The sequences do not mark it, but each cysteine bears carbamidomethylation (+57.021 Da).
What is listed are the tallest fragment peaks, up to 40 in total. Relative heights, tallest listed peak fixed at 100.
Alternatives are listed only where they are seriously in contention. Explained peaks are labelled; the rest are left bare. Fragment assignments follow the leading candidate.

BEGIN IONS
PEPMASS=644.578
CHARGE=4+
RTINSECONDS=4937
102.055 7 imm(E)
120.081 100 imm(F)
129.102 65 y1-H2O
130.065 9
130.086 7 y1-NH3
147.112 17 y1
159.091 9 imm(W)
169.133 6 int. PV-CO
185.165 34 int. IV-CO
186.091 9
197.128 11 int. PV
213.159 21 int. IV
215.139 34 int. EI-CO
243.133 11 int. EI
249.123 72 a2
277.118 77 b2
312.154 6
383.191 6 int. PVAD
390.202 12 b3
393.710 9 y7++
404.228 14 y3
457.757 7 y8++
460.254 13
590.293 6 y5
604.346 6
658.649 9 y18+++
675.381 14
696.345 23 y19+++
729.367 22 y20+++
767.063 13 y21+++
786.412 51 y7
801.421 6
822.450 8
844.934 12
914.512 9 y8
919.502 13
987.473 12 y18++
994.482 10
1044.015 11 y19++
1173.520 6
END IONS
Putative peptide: FEIVLDNNGKDMDAVKPVADWAK (probable)
Mods: none
Calculated mass: 2574.2788 Da
Intensity explained: 86%
Cleavages seen: 9 of 22
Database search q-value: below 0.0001
Neutral mass: 2574.283 Da

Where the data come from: Sample from Marchantia polymorpha. Recorded for this sample: run type: fraction series; material: thallus with rhizoids; pooled conditions: Tak-1, Tak-2, Mpfer-1, Mpmri-1; extract: strong cation exchange fractionation; fraction: SCX fraction 8. Proteolytic enzyme: trypsin. Setup: Q Exactive Plus, HCD.